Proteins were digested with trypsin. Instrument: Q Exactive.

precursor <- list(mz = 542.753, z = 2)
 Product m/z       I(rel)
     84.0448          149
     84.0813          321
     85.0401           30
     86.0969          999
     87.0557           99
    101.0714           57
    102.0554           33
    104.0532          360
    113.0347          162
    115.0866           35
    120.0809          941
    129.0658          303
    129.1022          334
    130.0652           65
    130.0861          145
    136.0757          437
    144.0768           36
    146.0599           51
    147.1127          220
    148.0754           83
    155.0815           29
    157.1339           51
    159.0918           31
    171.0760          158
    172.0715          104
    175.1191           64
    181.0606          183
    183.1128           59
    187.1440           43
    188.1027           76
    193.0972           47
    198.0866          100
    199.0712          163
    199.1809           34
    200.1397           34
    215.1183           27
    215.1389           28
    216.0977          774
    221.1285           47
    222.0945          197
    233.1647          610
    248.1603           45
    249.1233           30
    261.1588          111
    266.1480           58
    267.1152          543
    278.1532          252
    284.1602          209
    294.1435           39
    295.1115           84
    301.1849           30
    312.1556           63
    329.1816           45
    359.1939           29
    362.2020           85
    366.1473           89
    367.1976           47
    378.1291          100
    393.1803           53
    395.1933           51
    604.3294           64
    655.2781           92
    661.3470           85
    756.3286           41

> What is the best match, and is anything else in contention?
TNLTFDDMK (99%)

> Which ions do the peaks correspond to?
86.0969 Imm-L/I
120.0809 Imm-F
216.0977 b2
104.0532 Imm-M
129.1022 y1-H2O
84.0813 Imm-K-NH3
278.1532 y2
147.1127 y1
199.0712 b2-NH3
130.0861 y1-NH3
378.1291 int. FDD
198.0866 b2-H2O
87.0557 Imm-N
655.2781 y5
188.1027 a2
312.1556 b3-NH3
393.1803 y3
221.1285 int. TF-CO
329.1816 b3
187.1440 int. LT-CO
756.3286 y6
249.1233 int. TF
301.1849 a3
215.1389 int. LT

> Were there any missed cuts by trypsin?
No missed sites.

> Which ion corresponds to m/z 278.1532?
The ion y2 accounts for m/z 278.1532: the last 2 residues (MK), charge 1+.

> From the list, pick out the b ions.
b2 and b3.